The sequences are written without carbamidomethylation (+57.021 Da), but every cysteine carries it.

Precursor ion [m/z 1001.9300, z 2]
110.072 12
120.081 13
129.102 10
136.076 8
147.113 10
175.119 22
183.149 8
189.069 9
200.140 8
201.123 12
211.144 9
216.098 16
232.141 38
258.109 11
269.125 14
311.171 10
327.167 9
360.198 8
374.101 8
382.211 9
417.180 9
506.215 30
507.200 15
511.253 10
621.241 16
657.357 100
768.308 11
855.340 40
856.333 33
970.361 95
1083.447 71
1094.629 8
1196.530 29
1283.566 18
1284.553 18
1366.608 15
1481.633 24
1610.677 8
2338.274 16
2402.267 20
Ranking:
1. LSQEDM[Oxidation]SLIDSFDCNGR [0.99]
Mods: oxidation on M6
Mass error: +2.3 ppm
Bond coverage: 11 of 16
Ions assigned: 175.119 [y1] | 232.141 [y2] | 506.215 [y4] | 621.241 [y5] | 768.308 [y6] | 855.340 [y7] | 970.361 [y8] | 1083.447 [y9] | 1196.530 [y10] | 1283.566 [y11] | 201.123 [b2] | 1366.608 [y12-CH4SO] | 1481.633 [y13-CH4SO] | 1610.677 [y14-CH4SO] | 311.171 [b3-H2O] | 216.098 [int(SQ)] | 258.109 [int(QE)] | 120.081 [imm(F)]

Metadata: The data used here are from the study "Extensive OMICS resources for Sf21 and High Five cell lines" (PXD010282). The study's record names Spodoptera frugiperda and Trichoplusia ni. Recorded for this sample: strain: Sf21; material: cells; extract: tryptic peptides, high pH reversed-phase prefractionated; method: MaxQuant Andromeda peak list, HCD FTMS. Proteins were digested with trypsin. Where isotope peaks gave a fragment's charge, it was converted to its singly charged m/z.